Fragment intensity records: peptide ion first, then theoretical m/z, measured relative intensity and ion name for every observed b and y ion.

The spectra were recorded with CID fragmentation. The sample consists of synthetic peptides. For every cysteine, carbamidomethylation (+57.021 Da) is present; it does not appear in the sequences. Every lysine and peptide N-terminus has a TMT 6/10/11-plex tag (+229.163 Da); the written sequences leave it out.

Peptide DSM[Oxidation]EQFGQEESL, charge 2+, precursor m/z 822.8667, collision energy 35
345.197 24 b1
348.177 5 y3
432.229 2 b2
477.219 9 y4
579.265 13 b3
605.278 4 y5
662.299 34 y6
708.307 22 b4
836.366 75 b5
937.426 13 y8
983.434 100 b6
1040.456 20 b7
1066.469 7 y9
1168.514 69 b8
1213.504 1 y10
1297.557 23 b9
1300.536 6 y11
1426.599 9 b10

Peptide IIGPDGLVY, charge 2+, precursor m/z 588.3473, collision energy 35
182.081 5 y1
281.150 26 y2
343.254 5 b1
456.338 5 b2
566.282 11 y5
720.356 5 y7
782.461 11 b6
833.440 5 y8
895.545 100 b7
994.613 11 b8

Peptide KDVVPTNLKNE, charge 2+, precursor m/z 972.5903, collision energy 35
587.428 17 b1
606.871 1 b7²⁺
619.361 11 y3
663.413 1 b8²⁺
702.455 77 b2
732.445 8 y4
801.523 40 b3
842.042 56 b9²⁺
846.488 9 y5
899.064 83 b10²⁺
900.592 94 b4
947.536 3 y6
997.645 1 b5
1044.589 100 y7
1098.692 3 b6
1143.657 22 y8
1212.735 10 b7
1242.725 42 y9
1325.819 7 b8
1357.752 17 y10

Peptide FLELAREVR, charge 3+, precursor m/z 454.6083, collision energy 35
175.119 9 y1
274.187 48 y2
315.688 1 y5²⁺
372.230 61 y6²⁺
377.239 6 b1
403.230 5 y3
436.751 8 y7²⁺
480.297 14 b6²⁺
490.323 7 b2
493.293 2 y8²⁺
544.819 100 b7²⁺
594.353 19 b8²⁺
619.365 34 b3
732.449 6 b4
803.486 2 b5

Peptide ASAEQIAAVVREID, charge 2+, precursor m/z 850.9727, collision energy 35
301.207 26 b1
388.239 26 b2
459.276 30 b3
532.273 22 y4
588.319 65 b4
631.341 30 y5
657.357 4 y12²⁺
663.391 91 b11²⁺
716.378 100 b5
730.409 26 y6
801.446 48 y7
829.462 83 b6
872.484 43 y8
900.499 48 b7
971.536 52 b8
985.568 17 y9
1070.604 30 b9
1113.626 26 y10
1169.673 17 b10
1242.669 9 y11
1313.706 9 y12
1400.738 13 y13

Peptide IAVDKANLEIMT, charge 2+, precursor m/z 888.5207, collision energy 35
343.254 3 b1
414.291 4 b2
493.233 2 y4
513.360 3 b3
528.845 2 b6²⁺
585.866 12 b7²⁺
628.387 21 b4
642.408 12 b8²⁺
706.929 87 b9²⁺
763.471 100 b10²⁺
828.992 70 b11²⁺
985.645 1 b5
1056.682 2 b6
1148.655 14 y8
1170.725 2 b7
1263.682 3 y9
1283.809 2 b8
1362.750 2 y10
1412.851 1 b9
1433.787 4 y11

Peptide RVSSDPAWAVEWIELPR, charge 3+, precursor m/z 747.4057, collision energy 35
272.172 4 y2
330.206 2 b4²⁺
385.256 12 y3
386.271 2 b1
387.719 100 b5²⁺
436.245 2 b6²⁺
471.764 9 b7²⁺
514.298 14 y4
521.290 1 y8²⁺
556.809 4 y9²⁺
564.804 19 b8²⁺
572.372 1 b3
600.322 44 b9²⁺
627.382 18 y5
649.848 40 y10²⁺
659.404 2 b4
685.367 6 y11²⁺
714.378 61 b11²⁺
733.893 9 y12²⁺
774.431 22 b5
791.407 2 y13²⁺
807.417 17 b12²⁺
813.462 26 y6
834.923 4 y14²⁺
863.959 13 b13²⁺
871.484 2 b6
878.439 4 y15²⁺
927.973 3 y16²⁺
928.481 35 b14²⁺
942.521 35 b7
985.023 18 b15²⁺
1033.549 8 b16²⁺
1041.573 34 y8
1112.610 12 y9
1128.600 2 b8
1199.637 3 b9
1298.689 3 y10
1427.748 2 b11
1466.779 35 y12

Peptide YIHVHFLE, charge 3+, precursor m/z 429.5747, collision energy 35
148.060 10 y1
261.145 6 y2
322.192 3 b3²⁺
371.726 40 b4²⁺
391.203 1 y6²⁺
393.234 2 b1
408.213 12 y3
440.256 21 b5²⁺
506.318 2 b2
513.790 100 b6²⁺
570.332 60 b7²⁺
643.377 1 b3
644.340 2 y5
742.445 4 b4